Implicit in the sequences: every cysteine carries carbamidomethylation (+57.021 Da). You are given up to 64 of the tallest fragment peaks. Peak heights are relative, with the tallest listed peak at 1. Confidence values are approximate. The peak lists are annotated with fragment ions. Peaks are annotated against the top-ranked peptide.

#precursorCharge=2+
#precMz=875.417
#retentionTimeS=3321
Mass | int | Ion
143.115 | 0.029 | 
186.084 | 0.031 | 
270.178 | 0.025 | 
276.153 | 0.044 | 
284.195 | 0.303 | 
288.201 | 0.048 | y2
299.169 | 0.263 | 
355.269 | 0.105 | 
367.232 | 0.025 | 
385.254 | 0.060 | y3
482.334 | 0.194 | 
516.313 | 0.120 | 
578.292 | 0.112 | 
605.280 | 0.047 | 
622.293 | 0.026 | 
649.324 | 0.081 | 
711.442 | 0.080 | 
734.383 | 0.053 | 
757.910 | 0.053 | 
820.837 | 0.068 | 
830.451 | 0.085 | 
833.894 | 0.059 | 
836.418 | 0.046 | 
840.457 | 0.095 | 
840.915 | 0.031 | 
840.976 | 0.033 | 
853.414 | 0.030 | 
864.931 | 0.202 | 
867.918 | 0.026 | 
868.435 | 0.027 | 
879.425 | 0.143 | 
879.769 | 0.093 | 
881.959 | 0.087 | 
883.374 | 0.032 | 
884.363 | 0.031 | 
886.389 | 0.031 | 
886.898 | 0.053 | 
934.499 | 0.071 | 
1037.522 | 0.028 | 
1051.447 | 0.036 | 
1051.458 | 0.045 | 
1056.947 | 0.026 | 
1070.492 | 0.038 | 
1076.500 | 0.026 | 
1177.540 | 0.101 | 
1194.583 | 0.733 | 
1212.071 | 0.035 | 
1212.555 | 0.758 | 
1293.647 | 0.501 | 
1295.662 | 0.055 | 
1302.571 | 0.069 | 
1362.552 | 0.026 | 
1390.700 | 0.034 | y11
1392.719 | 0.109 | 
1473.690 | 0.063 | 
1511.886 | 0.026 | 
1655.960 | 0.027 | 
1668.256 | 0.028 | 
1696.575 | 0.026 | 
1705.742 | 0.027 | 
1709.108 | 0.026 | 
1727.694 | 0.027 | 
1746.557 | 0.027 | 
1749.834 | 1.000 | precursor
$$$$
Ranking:
#1 TGSNEEENIDYIPLR - weak, 60%

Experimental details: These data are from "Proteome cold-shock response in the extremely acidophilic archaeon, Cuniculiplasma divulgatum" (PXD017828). The sample was prepared from Cuniculiplasma divulgatum. Conditions of this sample: strain: S5 (JCM 30642T); material: cells; medium: modified DSMZ medium 88. Peptides were generated by digestion with trypsin.